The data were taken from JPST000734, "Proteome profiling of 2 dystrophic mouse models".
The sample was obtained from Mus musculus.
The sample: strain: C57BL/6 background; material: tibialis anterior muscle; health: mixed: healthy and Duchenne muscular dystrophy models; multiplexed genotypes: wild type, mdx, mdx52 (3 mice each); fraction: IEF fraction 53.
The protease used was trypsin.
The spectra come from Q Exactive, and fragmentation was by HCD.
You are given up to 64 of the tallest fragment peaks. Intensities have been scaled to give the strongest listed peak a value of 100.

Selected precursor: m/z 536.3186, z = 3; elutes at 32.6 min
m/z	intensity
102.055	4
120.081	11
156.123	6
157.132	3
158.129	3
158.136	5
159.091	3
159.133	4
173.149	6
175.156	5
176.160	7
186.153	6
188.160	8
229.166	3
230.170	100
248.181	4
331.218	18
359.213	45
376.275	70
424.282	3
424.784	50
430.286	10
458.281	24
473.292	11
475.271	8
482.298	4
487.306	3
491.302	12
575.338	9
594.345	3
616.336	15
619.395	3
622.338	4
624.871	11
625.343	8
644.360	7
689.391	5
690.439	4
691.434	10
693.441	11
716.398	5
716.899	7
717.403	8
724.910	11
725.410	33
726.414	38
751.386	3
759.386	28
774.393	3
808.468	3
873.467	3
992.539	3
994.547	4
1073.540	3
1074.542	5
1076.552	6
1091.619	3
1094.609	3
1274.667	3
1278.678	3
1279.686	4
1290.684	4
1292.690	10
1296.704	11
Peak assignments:
376.28 y1
491.30 y2
424.78 y3^2
482.30 y4^2
575.34 y5^2
624.87 y6^2
359.21 b1
458.28 b2
644.36 b3
759.39 b4
616.34 b6^2
473.29 y2-H2O
331.22 a1
430.29 a2
774.39 int WDK(tmt)D
102.06 immonium E
159.09 immonium W
230.17 intact tag
Ranked matches:
1) (tmt)-EVWDK(tmt)DK(tmt)	0.99
Modified residues: a TMT 6/10/11-plex tag on the N-terminus, a TMT 6/10/11-plex tag on K5 and a TMT 6/10/11-plex tag on K7
Chemical formula: C65[13C]12H122N13[15N]3O20
Calculated monoisotopic mass: 1605.9335 Da
Matched intensity: 58%
Bond coverage: 6 of 6
Protein match: Nebulin (Neb, A0A571BF58)
Location: 4664-4670
Precursor neutral mass: 1605.934 Da